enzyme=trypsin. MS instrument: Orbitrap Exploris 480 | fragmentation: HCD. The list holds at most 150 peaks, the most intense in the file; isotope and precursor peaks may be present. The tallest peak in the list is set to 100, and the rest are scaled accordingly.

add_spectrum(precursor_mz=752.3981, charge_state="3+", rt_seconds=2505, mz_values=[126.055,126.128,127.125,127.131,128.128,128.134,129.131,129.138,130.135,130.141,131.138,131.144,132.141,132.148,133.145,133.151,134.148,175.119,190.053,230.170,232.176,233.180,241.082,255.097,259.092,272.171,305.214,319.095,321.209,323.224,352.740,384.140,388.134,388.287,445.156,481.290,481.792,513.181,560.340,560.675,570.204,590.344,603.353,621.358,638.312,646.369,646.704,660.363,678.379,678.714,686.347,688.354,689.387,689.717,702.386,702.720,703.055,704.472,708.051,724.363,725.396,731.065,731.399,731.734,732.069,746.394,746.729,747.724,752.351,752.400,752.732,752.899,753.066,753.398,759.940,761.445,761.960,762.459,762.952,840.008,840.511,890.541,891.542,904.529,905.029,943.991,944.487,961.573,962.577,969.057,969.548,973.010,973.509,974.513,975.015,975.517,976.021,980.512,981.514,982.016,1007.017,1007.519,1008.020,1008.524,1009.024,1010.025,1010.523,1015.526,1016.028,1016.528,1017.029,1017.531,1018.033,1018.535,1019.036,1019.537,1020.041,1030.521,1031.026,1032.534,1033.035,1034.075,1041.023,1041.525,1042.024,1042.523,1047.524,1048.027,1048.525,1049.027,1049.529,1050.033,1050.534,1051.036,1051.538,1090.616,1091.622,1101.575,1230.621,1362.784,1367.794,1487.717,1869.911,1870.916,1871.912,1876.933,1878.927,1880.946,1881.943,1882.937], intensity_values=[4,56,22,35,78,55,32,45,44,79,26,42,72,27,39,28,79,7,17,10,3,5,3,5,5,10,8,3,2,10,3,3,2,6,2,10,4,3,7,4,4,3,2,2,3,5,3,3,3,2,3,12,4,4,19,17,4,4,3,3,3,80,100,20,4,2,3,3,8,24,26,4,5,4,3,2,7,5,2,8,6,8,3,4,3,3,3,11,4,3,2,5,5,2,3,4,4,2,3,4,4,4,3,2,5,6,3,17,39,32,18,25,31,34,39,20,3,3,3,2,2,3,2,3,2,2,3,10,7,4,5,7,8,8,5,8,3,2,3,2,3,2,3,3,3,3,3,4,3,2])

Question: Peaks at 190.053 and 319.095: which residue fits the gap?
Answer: Peak-to-peak difference 129.042; matches glutamate (E), residue mass 129.043.

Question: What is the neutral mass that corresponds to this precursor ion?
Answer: M = (m/z − 1.00728) × 3 = 2254.172 Da.

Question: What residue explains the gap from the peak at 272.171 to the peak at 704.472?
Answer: The separation is 432.301, consistent with lysine (K) with a TMTpro tag at residue mass 432.302.

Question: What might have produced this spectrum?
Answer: {"(ac)-M(ox)EEEGVK(tmtpro)EAGEK(tmtpro)PR": "99%"}

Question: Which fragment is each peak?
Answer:
m/z 126.128: reporter ion
m/z 127.125: reporter ion
m/z 127.131: reporter ion
m/z 128.128: reporter ion
m/z 128.134: reporter ion
m/z 129.131: reporter ion
m/z 129.138: reporter ion
m/z 130.135: reporter ion
m/z 130.141: reporter ion
m/z 131.138: reporter ion
m/z 131.144: reporter ion
m/z 132.141: reporter ion
m/z 132.148: reporter ion
m/z 133.145: reporter ion
m/z 133.151: reporter ion
m/z 134.148: reporter ion
m/z 175.119: y1
m/z 190.053: b1
m/z 255.097: b2-CH4SO
m/z 272.171: y2
m/z 305.214: whole tag
m/z 319.095: b2
m/z 352.740: y3++
m/z 384.140: b3-CH4SO
m/z 388.134: internal EEE
m/z 445.156: internal EEEG
m/z 481.290: y6++
m/z 481.792: y6++ iso1
m/z 513.181: b4-CH4SO
m/z 570.204: b5-CH4SO
m/z 603.353: y11+++
m/z 646.369: y12+++
m/z 646.704: y12+++ iso1
m/z 689.387: y13+++
m/z 689.717: y13+++ iso1
m/z 704.472: y3
m/z 731.065: precursor-CH4SO+++
m/z 731.399: precursor-CH4SO+++ iso1
m/z 731.734: precursor-CH4SO+++ iso2
m/z 732.069: precursor-CH4SO+++ iso3
m/z 746.394: precursor-H2O+++
m/z 746.729: precursor-H2O+++ iso1
m/z 752.400: precursor+++
m/z 752.732: precursor+++ iso1
m/z 753.066: precursor+++ iso2
m/z 753.398: precursor+++ iso3
m/z 761.960: y8++
m/z 762.459: y8++ iso1
m/z 840.008: y10++
m/z 840.511: y10++ iso1
m/z 890.541: y5
m/z 891.542: y5 iso1
m/z 904.529: y11++
m/z 905.029: y11++ iso1
m/z 961.573: y6
m/z 962.577: y6 iso1
m/z 969.057: y12++
m/z 1090.616: y7
m/z 1091.622: y7 iso1
m/z 1101.575: b7-CH4SO
m/z 1230.621: b8-CH4SO
m/z 1487.717: b11-CH4SO